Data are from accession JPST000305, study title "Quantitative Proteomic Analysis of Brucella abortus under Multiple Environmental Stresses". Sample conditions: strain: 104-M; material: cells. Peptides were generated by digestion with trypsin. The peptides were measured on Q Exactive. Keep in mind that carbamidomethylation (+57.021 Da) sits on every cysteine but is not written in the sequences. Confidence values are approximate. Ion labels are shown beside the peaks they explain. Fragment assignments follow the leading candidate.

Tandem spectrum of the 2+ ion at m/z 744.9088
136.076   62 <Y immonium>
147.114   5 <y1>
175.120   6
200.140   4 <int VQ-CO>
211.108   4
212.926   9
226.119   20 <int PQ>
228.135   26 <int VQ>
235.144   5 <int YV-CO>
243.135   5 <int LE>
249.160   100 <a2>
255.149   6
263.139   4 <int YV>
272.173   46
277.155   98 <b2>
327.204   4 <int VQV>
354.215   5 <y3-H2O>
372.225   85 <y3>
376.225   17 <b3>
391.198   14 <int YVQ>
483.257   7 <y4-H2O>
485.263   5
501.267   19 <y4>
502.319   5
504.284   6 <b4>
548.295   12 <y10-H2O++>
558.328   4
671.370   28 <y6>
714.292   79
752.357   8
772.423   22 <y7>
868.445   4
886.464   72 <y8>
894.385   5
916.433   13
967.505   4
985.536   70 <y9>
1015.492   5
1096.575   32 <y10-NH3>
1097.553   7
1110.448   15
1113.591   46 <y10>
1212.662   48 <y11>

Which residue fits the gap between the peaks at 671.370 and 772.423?
They sit 101.053 apart, and that matches threonine (T) (residue mass 101.048).

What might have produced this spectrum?
LYVQVNTGLEPQK
Confidence in the match: 99%

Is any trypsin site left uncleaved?
It has none.

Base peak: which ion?
The signal at m/z 249.160 corresponds to a2, namely the first 2 residues (LY), charge 1+, minus CO.